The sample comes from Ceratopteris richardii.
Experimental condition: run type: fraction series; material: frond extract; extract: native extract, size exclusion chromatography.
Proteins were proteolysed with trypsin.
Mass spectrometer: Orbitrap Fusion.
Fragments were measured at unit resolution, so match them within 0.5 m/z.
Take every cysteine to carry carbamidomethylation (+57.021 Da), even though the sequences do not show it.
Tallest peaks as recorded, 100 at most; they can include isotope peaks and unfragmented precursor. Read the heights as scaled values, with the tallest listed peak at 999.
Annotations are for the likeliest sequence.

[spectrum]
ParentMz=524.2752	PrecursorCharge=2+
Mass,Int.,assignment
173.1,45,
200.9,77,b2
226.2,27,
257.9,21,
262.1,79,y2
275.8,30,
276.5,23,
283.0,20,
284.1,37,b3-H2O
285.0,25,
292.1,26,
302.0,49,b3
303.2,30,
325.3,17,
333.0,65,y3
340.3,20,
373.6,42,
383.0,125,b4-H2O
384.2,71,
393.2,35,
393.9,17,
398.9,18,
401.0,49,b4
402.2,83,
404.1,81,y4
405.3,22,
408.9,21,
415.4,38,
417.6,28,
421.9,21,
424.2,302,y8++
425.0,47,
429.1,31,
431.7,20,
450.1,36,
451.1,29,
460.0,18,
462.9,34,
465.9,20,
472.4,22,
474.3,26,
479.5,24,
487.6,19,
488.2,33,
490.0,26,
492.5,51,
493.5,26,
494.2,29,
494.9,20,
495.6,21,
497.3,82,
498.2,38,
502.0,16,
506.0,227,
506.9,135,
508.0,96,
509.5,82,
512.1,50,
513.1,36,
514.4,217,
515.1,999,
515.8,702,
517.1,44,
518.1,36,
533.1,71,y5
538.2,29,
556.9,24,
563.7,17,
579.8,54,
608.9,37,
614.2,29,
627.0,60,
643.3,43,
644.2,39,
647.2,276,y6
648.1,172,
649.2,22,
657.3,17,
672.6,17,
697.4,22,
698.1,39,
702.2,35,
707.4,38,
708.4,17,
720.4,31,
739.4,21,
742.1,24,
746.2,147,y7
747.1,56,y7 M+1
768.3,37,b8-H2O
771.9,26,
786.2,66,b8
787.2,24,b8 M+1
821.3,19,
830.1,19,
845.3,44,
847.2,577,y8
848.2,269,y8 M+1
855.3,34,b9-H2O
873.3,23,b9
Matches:
* SLTVNEAASR | high, 99%
Formula: C42H74N14O17 | Theoretical neutral mass: 1046.5356 Da | Error: +0.2 ppm | Backbone bonds with an ion: 8 of 9 | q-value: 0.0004